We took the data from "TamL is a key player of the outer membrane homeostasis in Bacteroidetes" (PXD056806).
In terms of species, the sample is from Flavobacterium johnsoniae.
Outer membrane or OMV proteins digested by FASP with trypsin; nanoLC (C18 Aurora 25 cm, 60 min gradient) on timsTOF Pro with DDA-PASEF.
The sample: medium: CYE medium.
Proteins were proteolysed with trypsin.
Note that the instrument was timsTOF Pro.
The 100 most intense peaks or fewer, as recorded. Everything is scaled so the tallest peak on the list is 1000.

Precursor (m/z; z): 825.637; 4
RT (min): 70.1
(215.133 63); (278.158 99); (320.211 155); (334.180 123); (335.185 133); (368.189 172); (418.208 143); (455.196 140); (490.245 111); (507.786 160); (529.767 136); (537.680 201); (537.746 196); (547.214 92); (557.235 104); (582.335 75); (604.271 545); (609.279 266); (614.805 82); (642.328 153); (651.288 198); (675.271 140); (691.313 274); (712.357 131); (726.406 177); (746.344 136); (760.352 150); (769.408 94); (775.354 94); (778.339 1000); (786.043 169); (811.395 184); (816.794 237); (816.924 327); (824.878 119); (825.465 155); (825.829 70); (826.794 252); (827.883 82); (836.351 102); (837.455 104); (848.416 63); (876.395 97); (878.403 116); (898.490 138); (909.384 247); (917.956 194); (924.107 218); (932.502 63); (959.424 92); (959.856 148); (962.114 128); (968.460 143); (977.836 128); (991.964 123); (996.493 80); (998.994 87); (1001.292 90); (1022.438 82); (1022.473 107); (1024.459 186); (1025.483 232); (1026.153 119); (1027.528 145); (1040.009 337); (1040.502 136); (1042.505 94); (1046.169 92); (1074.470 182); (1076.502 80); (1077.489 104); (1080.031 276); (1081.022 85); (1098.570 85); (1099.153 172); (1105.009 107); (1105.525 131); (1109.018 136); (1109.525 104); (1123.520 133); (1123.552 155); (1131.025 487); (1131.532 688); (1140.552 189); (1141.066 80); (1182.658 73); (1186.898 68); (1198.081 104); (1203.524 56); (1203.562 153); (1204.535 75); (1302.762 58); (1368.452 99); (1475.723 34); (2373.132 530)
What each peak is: 278.158 (y2 +MK), 604.271 (y5 +PDN), 691.313 (y6 +S), 778.339 (y7 +S), 909.384 (y8 +M), 455.196 (y8^2), 1022.473 (y9 +I), 1123.520 (y10 +T), 917.956 (y16^2), 1040.009 (y18^2 +PF), 760.352 (y20^3 +AE), 1105.525 (y10-18), 609.279 (b6-18), 746.344 (b7-18), 1074.470 (b10-18), 537.746 (b10-18^2), 1203.524 (b11-18), 1204.535 (b11-17), 651.288 (b12-17^2), 775.354 (b14-17^2), 959.424 (b17-17^2), 1080.031 (b19-18^2), 1131.025 (b20-17^2), 2373.132 (b21-18), 1040.502 (y18^2 M+1), 1131.532 (b20-17^2 M+1)
Peptide matches:
  EPATDLHEQAEPFTRPDLETIMSSPDNMK | 90%
Chemical formula: C140H219N37O51S2
Explained intensity: 44%
Backbone bonds with an ion: 10 of 28
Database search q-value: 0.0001
Protein: Peptidase M1 membrane alanine aminopeptidase domain-containing protein (SAMN05444388_104142, A0A1M5MDU4)
Residues: 468-496
Organism: Flavobacterium johnsoniae
Observed mass: 3298.519 Da